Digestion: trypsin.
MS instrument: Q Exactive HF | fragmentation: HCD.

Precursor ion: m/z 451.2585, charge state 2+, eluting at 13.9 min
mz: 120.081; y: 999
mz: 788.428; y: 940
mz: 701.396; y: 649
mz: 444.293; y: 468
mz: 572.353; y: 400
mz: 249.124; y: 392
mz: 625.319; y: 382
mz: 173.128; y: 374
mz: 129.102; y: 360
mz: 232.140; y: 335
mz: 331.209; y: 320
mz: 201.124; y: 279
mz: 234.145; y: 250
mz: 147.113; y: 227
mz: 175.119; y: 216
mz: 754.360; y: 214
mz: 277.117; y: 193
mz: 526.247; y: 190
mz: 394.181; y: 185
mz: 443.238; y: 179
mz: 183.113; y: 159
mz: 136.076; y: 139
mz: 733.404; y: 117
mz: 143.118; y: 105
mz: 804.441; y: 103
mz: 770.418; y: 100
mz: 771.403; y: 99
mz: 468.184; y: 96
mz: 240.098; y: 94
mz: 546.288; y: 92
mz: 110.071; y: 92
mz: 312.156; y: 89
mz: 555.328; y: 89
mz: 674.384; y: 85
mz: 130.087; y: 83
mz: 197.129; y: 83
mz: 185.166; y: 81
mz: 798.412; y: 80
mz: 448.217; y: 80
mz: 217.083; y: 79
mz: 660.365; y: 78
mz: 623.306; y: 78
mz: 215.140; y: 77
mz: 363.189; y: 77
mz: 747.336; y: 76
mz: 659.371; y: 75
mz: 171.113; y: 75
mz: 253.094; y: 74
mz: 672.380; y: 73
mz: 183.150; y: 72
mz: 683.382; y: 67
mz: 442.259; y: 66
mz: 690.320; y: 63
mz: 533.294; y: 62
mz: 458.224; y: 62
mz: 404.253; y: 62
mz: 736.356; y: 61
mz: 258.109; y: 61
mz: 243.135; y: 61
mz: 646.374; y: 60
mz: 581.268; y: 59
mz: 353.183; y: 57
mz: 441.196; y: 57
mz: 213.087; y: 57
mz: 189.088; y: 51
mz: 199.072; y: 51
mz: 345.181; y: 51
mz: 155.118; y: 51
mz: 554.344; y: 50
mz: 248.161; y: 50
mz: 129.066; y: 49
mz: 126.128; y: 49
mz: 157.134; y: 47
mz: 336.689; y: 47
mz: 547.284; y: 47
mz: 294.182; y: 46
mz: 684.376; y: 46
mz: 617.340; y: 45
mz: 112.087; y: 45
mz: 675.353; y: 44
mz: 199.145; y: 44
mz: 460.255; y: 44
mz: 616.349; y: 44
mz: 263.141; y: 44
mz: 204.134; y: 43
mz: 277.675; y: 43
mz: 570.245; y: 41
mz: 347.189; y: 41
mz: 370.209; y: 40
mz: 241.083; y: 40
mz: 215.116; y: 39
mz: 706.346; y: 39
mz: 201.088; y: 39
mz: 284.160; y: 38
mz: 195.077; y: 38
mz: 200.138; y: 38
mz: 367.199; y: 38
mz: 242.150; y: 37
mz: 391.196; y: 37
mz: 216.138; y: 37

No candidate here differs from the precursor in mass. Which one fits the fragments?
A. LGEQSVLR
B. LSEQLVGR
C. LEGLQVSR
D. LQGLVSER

It is B, LSEQLVGR. Totals of matched b and y ions: 3 for A, 9 for B, 4 for C and 5 for D.

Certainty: firm, 99%
Matched peaks:
788.43: y7
701.40: y6
444.29: y4
572.35: y5
173.13: a2
232.14: y2
331.21: y3
201.12: b2
175.12: y1
183.11: b2-H2O
770.42: y7-H2O
771.40: y7-NH3
312.16: b3-H2O
555.33: y5-NH3
683.38: y6-H2O
458.22: b4
441.20: b4-NH3
112.09: Imm-R-NH3
215.12: y2-NH3